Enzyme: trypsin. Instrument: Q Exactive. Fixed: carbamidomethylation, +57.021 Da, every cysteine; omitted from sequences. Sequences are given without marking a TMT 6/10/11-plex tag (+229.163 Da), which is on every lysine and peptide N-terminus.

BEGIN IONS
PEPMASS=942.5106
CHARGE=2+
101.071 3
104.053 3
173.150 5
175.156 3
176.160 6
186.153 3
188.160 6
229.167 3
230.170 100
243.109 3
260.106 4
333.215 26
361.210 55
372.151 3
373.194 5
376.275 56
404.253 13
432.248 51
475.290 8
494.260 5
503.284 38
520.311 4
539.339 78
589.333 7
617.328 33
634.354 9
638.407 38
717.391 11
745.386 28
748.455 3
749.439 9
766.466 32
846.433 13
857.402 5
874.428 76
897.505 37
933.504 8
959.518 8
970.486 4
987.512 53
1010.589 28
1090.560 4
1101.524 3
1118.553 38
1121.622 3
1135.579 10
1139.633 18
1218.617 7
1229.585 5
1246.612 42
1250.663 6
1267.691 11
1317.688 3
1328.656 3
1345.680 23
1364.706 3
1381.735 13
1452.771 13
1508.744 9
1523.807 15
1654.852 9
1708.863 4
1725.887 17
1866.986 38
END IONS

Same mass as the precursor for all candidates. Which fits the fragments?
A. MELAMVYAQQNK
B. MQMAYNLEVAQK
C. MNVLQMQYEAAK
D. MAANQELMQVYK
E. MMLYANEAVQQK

MAANQELMQVYK, labeled D. Ion matches (b and y): 4 for A, 4 for B, 4 for C, 23 for D and 4 for E.

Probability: 0.99
Explained peaks: 376.275 y1+, 539.339 y2+, 638.407 y3+, 766.466 y4+, 897.505 y5+, 1010.589 y6+, 1139.633 y7+, 1267.691 y8+, 634.354 y8++, 1381.735 y9+, 1452.771 y10+, 1523.807 y11+, 361.210 b1+, 432.248 b2+, 503.284 b3+, 617.328 b4+, 745.386 b5+, 874.428 b6+, 987.512 b7+, 1118.553 b8+, 1246.612 b9+, 1345.680 b10+, 1508.744 b11+, 748.455 y4-H2O+, 749.439 y4-NH3+, 1121.622 y7-H2O+, 1250.663 y8-NH3+, 1364.706 y9-NH3+, 857.402 b6-NH3+, 970.486 b7-NH3+, 1101.524 b8-NH3+, 1229.585 b9-NH3+, 1328.656 b10-NH3+, 333.215 a1+, 404.253 a2+, 475.290 a3+, 589.333 a4+, 717.391 a5+, 846.433 a6+, 959.518 a7+, 1090.560 a8+, 1218.617 a9+, 1317.688 a10+, 933.504 p-H2O++, 243.109 internal NQ, 260.106 internal MQ, 372.151 internal NQE, 101.071 imm(Q), 104.053 imm(M), 230.170 cleaved tag